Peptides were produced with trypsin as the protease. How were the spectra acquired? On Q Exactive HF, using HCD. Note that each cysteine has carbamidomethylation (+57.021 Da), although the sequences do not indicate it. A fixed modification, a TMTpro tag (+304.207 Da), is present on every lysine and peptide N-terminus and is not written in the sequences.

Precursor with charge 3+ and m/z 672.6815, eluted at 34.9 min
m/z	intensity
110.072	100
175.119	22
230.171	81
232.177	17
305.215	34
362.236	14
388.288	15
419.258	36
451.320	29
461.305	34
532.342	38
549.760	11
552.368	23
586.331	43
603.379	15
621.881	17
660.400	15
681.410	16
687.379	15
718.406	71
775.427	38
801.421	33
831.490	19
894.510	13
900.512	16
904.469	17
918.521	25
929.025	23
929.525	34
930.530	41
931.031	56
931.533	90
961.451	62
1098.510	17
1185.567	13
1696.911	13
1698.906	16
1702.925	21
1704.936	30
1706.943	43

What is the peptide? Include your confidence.
GVAADLSHCNTPSQVR
Certainty: 99%
Not ruled out: none in contention

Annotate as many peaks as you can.
110.072 immonium H
718.406 b5
961.451 y8
586.331 y5
532.342 b3
461.305 b2
305.215 whole tag
801.421 y7
918.521 b7
175.119 y1
831.490 b6
1098.510 y9
900.512 b7-H2O
603.379 b4
687.379 y6
362.236 b1
549.760 y9 2+
Likely interfering peptide: NLQDEKETK, 3+, precursor 673.06. Ions: y1 451.320, y2 552.368, b3 660.400, y3 681.410, b4 775.427, b5 904.469